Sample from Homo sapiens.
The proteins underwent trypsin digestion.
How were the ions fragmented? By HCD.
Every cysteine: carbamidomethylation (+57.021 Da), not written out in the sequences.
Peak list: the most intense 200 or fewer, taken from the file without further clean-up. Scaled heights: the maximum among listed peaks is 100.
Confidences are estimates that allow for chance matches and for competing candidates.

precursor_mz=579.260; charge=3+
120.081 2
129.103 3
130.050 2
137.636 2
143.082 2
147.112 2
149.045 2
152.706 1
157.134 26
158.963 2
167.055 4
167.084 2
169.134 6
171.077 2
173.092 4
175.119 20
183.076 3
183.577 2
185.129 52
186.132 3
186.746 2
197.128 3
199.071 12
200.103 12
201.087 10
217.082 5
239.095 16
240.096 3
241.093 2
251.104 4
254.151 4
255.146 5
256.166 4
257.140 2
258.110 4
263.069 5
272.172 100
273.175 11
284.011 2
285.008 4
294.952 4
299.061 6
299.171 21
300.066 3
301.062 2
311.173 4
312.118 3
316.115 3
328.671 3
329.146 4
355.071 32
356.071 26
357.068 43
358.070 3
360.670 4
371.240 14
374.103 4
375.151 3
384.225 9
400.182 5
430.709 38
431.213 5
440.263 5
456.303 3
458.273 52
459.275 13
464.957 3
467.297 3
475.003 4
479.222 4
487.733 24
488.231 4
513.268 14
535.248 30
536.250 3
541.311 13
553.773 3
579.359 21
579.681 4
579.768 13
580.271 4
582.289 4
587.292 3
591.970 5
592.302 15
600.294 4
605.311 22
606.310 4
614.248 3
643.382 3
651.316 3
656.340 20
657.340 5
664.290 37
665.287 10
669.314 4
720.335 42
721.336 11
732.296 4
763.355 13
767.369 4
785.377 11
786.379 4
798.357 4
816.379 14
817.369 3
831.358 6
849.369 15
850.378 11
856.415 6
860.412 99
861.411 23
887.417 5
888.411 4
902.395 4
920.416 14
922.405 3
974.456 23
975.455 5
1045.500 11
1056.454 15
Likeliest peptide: LAAQESSEAEDM(ox)SVPR, highly likely, 90%
Mods: oxidation on M12
Molecular formula: C69H114N20O30S
From protein: WASH complex subunit 2C (WASHC2C, Q9Y4E1)
Order not fixed by the main ion series: L1-A2, S7-E8
Peak assignments: 175.119 y_1, 272.172 y_2, 371.240 y_3, 458.273 y_4, 605.311 y_5, 720.335 y_6, 360.670 y_6++, 920.416 y_8, 185.129 b_2, 256.166 b_3, 384.225 b_4, 513.268 b_5, 600.294 b_6, 816.379 b_8, 887.417 b_9, 255.146 y_2-NH3, 440.263 y_4-H2O, 541.311 y_5-CH4SO, 587.292 y_5-H2O, 656.340 y_6-CH4SO, 328.671 y_6-CH4SO++, 785.377 y_7-CH4SO, 856.415 y_8-CH4SO, 732.296 y_13-NH3++, 582.289 b_6-H2O, 798.357 b_8-H2O, 157.134 a_2, 143.082 int(AA), 169.134 int(VP-CO), 173.092 int(EA-CO), 183.076 int(EA-H2O), 197.128 int(VP), 199.071 int(ES-H2O), 200.103 int(AQ), 201.087 int(EA), 217.082 int(ES), 240.096 int(QE-H2O), 258.110 int(QE), 263.069 int(DM(ox)), 316.115 int(AED), 329.146 int(AQE), 375.151 int(SSEA), 400.182 int(AAQE), 186.132 b_2 isotope, 273.175 y_2 isotope, 459.275 y_4 isotope, 606.310 y_5 isotope, 657.340 y_6-CH4SO isotope, 721.336 y_6 isotope, 786.379 y_7-CH4SO isotope